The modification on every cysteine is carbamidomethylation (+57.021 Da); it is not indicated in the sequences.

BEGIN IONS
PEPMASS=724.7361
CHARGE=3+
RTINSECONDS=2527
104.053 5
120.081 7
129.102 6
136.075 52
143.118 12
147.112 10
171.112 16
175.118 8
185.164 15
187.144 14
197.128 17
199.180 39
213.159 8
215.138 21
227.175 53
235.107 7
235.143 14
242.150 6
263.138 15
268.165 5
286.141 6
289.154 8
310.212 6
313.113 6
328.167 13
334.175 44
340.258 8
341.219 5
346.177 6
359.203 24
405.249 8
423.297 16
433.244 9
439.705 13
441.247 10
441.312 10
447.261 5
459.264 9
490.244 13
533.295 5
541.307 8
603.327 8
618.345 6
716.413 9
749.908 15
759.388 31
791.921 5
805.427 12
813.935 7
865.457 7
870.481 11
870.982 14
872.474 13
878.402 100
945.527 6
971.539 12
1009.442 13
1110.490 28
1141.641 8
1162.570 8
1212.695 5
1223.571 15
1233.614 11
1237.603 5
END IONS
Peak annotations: 147.11 = y1; 533.30 = y4; 759.39 = y6; 872.47 = y7; 971.54 = y8; 1141.64 = y10; 1212.70 = y11; 749.91 = y15(2+); 813.94 = y16(2+); 870.48 = y17(2+); 171.11 = b2; 334.18 = b3; 433.24 = b4; 129.10 = y1-H2O; 805.43 = y16-NH3(2+); 143.12 = a2; 405.25 = a4; 242.15 = int(AGI); 310.21 = int(VLP); 341.22 = int(VLQ); 423.30 = int(IVLP); 447.26 = int(AYVL); 136.08 = immonium Y; 870.98 = y17(2+) M+1
Matches:
* VAYVLQGAGTAGIVLPEKEEK | almost certain
Mods: none | Theoretical neutral mass: 2171.1838 Da | Explained intensity: 36% | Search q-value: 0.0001 | Stretches of unproven order: V1-A2, G7-T10, G12-I13, P16-E17, K18-E20
Likely also present: LIITMPASMSTER (2+), giving 175.12 = y1; 227.18 = b2; 340.26 = b3; 878.40 = y8; 1009.44 = y9; 1110.49 = y10; 1223.57 = y11

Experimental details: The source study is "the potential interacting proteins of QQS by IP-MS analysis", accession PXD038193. The sample material stems from Arabidopsis thaliana. The sample: material: anthers; time: flower stage 12-15; genotype: QQS overexpression (35S:QQS-Flag); extract: anti-FLAG immunoprecipitation. The sample was digested using trypsin. Tandem mass spectra were obtained on LTQ by means of HCD fragmentation.